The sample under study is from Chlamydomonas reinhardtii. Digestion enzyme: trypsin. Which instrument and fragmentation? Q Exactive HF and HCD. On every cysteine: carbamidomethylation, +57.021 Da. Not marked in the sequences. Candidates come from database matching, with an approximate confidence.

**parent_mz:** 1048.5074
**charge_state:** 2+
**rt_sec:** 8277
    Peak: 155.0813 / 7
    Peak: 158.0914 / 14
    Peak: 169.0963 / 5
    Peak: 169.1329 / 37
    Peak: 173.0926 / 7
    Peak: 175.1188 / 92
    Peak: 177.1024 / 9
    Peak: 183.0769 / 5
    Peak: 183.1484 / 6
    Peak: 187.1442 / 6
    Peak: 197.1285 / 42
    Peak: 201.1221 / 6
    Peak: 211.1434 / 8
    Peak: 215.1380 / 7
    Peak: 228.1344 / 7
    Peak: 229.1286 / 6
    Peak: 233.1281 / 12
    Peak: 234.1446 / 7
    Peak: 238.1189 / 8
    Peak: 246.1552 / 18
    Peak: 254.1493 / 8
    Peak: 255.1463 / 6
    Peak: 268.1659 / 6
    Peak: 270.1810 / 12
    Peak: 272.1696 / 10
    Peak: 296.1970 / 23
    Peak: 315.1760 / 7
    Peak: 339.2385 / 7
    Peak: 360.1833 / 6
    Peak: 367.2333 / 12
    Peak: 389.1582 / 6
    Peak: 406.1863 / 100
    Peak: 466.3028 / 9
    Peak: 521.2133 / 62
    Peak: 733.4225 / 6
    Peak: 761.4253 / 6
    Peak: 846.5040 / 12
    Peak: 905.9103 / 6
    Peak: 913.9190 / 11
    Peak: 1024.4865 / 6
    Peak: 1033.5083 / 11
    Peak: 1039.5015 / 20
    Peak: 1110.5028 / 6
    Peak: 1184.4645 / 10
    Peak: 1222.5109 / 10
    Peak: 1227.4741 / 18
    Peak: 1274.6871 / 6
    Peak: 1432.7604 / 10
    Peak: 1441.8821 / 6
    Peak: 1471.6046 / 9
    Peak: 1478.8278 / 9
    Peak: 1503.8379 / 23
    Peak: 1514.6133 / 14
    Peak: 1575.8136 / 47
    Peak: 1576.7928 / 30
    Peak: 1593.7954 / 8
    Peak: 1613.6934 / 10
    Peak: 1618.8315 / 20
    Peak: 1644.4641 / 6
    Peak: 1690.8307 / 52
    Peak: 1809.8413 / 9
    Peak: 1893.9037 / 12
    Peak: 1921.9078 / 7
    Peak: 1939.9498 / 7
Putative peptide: no confident match
Measured neutral mass: 2095.000 Da